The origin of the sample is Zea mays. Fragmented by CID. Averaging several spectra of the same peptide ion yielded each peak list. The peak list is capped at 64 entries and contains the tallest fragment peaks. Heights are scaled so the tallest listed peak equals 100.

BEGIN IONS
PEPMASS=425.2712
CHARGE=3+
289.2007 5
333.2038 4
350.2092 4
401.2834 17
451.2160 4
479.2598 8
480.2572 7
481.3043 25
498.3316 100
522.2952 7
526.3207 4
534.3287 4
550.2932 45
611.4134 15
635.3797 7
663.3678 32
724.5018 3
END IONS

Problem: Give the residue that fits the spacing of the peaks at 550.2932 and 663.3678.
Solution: Difference 113.0746, in line with leucine or isoleucine (L/I) (residue mass 113.0841).

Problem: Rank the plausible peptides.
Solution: HVIEALLPLLR
Conf.: 99%

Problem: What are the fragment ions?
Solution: y3 (401.2834), y4 (498.3316), y5 (611.4134), y6 (724.5018), b3 (350.2092), b4 (479.2598), b5 (550.2932), b6 (663.3678), y4-NH3 (481.3043), a5 (522.2952), a6 (635.3797)

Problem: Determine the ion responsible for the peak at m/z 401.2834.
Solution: At m/z 401.2834 the ion is y3, which denotes the last 3 residues (LLR), charge 1+.

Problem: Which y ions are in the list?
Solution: y3, y4, y5 and y6.

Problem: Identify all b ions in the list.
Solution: b3, b4, b5 and b6.

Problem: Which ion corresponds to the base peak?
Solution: Ion: y4. m/z: 498.3316. Corresponds to the last 4 residues (PLLR), charge 1+.